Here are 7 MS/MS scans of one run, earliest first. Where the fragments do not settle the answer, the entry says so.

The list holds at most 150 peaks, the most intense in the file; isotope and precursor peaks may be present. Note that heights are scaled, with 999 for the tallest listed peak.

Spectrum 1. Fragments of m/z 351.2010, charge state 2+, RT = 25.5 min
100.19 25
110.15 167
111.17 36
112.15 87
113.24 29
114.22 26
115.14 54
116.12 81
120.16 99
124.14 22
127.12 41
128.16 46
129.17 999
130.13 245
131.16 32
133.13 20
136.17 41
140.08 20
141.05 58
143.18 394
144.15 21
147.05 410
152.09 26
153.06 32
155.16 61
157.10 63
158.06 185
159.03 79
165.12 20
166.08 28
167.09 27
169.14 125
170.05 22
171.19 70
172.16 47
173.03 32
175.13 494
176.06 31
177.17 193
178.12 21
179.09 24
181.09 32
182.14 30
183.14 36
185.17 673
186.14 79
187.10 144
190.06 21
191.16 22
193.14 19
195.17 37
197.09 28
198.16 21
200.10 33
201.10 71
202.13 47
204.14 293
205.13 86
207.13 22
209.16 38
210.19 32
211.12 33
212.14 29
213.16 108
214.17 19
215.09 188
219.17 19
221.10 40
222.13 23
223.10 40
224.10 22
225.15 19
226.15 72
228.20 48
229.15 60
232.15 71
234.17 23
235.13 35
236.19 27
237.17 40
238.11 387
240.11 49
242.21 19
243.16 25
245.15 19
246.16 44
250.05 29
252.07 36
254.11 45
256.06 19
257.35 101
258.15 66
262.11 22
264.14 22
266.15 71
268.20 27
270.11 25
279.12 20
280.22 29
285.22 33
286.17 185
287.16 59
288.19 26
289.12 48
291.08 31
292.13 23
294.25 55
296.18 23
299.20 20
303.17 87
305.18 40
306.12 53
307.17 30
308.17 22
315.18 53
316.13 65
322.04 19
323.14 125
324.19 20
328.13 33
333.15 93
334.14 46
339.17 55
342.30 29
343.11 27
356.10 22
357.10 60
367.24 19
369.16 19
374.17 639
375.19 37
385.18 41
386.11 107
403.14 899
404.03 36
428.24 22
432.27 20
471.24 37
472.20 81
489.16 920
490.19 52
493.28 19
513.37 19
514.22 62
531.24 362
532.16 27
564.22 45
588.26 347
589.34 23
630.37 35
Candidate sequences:
1. IVDAAGR (0.95)
Mods: none | Molecular formula: C29H52N10O10
Fragment annotation:
- 158.06: y1-17
- 175.13: y1
- 185.17: a2
- 213.16: b2
- 215.09: y2-17
- 232.15: y2
- 303.17: y3
- 328.13: b3
- 374.17: y4
- 375.19: y4 13C
- 472.20: y5-17
- 489.16: y5
- 490.19: y5 13C
- 588.26: y6
- 589.34: y6 13C

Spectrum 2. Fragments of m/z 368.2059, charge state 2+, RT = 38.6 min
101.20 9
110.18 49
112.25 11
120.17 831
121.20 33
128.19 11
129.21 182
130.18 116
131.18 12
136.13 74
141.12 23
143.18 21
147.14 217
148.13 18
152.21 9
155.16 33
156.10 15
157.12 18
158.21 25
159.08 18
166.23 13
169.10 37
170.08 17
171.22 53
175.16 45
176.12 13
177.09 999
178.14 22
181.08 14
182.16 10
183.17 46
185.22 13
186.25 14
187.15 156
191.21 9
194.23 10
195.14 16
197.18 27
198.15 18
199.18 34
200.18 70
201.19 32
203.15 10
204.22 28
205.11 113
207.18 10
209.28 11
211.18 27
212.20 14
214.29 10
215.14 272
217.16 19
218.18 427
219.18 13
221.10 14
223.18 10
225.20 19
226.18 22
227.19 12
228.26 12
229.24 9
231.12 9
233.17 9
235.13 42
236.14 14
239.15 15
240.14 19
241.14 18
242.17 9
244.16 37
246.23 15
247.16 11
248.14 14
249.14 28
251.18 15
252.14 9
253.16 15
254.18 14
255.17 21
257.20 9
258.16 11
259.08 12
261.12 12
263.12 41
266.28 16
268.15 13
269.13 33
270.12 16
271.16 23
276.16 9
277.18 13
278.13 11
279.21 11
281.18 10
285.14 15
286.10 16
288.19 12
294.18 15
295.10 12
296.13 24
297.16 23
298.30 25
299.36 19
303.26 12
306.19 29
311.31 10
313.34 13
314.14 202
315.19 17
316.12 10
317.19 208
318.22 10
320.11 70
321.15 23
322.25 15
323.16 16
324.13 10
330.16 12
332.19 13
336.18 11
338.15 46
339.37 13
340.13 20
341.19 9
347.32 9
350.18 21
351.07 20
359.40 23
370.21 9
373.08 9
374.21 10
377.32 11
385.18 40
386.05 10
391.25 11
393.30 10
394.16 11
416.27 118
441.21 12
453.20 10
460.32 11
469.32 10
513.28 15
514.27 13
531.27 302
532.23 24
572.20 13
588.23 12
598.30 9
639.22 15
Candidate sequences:
1. GFDVVAK (0.90)
Mods: none | Molecular formula: C34H54N8O10
Fragment annotation:
- 120.17: imm(F)
- 129.21: y1-18
- 147.14: y1
- 177.09: a2
- 187.15: b2-18
- 205.11: b2
- 218.18: y2
- 317.19: y3
- 320.11: b3
- 416.27: y4
- 531.27: y5
- 532.23: y5 13C

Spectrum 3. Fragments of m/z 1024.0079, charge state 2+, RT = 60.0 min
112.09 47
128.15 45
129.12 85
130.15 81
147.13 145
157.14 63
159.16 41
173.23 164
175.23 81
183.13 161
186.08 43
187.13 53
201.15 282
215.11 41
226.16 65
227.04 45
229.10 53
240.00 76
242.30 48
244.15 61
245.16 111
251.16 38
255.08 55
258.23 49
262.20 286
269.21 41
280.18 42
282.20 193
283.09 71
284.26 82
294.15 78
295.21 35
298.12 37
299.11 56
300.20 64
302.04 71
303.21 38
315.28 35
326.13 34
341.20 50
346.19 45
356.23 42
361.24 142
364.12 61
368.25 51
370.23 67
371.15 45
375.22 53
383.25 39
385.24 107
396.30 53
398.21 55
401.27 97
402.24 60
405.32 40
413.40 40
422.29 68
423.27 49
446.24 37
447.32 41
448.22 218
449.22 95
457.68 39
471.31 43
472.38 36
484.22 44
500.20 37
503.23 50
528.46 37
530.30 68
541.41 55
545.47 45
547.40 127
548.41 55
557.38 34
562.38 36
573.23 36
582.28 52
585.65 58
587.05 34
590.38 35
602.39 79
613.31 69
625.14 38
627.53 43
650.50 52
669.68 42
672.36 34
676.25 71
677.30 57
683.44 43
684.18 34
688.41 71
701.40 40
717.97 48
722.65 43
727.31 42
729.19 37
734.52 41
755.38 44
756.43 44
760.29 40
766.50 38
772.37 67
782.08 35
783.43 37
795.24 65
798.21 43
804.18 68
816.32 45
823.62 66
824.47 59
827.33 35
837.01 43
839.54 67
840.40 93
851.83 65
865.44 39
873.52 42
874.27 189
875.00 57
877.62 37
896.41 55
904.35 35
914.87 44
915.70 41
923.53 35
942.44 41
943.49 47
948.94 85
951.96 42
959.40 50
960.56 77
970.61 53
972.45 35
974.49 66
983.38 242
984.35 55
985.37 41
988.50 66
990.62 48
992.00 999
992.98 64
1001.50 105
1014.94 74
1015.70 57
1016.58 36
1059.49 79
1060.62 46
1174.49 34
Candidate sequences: none found

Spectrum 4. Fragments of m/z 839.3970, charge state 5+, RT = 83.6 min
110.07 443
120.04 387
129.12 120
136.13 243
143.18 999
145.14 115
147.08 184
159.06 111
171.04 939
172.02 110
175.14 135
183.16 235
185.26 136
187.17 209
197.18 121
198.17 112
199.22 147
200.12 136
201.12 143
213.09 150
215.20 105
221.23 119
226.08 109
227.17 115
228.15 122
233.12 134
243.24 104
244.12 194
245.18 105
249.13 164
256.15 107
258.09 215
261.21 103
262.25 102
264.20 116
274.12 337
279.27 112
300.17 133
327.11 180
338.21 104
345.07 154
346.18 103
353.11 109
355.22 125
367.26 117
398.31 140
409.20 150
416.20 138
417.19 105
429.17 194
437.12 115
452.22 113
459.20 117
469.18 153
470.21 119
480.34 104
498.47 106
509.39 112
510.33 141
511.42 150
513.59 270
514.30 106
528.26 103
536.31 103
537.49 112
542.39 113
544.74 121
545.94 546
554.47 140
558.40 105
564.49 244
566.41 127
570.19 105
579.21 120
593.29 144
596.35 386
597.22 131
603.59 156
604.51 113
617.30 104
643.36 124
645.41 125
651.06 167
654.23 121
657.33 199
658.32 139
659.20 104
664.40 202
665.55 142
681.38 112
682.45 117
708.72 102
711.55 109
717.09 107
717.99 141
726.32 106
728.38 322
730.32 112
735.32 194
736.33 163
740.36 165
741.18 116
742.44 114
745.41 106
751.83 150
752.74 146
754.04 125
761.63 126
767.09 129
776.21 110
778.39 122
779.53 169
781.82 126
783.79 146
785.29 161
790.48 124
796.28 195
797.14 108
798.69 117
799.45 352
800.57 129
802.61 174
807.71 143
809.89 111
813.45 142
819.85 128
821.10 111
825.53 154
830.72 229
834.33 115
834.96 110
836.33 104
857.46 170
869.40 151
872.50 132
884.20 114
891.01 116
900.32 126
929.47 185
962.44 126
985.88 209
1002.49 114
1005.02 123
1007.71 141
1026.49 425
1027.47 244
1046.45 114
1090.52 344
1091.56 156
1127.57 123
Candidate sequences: not identified

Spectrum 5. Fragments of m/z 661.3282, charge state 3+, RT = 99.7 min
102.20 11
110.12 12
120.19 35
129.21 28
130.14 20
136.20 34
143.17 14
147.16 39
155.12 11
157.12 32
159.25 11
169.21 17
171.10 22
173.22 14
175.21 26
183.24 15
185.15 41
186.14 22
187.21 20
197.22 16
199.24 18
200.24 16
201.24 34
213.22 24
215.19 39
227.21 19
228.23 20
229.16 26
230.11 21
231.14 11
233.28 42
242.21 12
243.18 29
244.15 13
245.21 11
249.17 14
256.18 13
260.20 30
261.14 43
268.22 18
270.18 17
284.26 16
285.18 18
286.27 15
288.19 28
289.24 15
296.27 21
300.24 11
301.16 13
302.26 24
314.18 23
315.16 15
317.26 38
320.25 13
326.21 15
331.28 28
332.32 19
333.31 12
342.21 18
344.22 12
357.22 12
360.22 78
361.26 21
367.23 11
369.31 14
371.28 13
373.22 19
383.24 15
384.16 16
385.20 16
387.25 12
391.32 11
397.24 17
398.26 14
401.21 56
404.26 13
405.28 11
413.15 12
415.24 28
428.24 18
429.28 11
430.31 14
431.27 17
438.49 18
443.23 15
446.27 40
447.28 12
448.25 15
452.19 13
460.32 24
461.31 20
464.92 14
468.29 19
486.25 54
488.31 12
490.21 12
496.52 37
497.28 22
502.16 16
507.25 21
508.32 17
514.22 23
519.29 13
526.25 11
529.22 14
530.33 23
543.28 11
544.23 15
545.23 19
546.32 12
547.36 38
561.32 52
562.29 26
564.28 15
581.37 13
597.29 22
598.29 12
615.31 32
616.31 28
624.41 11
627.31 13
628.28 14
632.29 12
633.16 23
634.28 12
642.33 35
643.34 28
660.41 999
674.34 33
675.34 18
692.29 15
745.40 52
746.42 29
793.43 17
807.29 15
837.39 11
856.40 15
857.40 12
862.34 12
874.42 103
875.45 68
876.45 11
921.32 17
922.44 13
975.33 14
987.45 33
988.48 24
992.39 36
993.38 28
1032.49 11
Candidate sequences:
1. AELGNDTQYDM(+15.99)LALRQK (0.75)
Fragment annotation:
- 136.20: imm(Y)
- 147.16: y1
- 314.18: b3
- 415.24: b8^2
- 431.27: y3
- 544.23: y4
- 615.31: y5
- 875.45: y7
- 876.45: y7 13C
- 992.39: b9
- 993.38: b9 13C

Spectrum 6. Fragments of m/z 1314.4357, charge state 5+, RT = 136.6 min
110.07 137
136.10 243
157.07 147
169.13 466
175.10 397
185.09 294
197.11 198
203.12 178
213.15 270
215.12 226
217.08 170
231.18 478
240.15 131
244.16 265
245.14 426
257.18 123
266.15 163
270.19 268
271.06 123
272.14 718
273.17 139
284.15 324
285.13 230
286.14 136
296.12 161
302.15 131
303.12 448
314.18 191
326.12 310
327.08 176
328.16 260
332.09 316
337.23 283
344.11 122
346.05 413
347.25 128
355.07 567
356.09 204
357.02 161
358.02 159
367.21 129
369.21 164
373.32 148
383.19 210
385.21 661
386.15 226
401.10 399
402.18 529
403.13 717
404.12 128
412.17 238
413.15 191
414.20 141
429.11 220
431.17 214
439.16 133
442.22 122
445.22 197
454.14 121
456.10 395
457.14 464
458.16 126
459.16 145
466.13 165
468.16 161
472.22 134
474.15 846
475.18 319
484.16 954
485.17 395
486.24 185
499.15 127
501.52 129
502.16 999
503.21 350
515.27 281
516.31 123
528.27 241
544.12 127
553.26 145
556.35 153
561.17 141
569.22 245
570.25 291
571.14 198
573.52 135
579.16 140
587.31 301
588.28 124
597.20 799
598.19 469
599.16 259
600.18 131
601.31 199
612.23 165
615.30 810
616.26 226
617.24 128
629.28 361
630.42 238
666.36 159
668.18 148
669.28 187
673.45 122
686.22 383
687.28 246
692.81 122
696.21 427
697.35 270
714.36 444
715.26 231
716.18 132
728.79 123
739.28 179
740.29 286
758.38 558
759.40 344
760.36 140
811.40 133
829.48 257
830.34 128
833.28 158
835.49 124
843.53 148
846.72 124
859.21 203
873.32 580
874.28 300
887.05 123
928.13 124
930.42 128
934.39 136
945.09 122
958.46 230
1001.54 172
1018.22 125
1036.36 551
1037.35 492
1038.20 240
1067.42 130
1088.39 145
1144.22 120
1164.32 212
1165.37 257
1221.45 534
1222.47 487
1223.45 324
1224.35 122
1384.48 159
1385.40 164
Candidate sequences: unassigned

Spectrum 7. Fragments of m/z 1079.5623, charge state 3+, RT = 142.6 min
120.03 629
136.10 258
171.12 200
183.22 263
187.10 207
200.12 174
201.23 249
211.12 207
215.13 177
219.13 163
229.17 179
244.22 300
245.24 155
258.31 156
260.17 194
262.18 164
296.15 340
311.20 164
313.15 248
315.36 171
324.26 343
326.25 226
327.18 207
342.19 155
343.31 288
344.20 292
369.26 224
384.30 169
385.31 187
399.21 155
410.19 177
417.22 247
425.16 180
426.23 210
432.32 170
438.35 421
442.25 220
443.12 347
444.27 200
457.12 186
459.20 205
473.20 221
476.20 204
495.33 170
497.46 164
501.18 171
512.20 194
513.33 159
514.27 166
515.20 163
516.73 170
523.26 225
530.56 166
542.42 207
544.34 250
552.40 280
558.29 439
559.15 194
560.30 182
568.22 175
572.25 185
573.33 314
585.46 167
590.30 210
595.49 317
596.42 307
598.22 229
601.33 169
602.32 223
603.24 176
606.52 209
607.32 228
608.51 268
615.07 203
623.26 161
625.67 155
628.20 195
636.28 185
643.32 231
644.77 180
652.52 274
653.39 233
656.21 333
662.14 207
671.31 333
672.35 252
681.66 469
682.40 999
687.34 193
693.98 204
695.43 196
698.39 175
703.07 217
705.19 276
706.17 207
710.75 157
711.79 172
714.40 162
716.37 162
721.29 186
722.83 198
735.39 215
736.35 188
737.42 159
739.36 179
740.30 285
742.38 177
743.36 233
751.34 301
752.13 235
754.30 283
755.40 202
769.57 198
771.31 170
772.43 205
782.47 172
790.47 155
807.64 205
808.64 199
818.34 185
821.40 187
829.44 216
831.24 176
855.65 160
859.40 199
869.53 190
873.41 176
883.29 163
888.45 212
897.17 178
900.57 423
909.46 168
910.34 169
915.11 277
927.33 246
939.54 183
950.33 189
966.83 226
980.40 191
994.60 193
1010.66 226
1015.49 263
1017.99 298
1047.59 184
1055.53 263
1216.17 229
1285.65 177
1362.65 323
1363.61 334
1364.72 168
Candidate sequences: no peptide assigned

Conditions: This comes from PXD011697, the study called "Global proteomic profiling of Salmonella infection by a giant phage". The origin of the sample is Salmonella phage SPN3US. Sample conditions: material: cells; medium: M9CA medium with glucose. The peptides come from proteins digested with trypsin. The experiment used Orbitrap Fusion Lumos as its mass spectrometer. The fragment scans are low resolution (about ±0.5 m/z).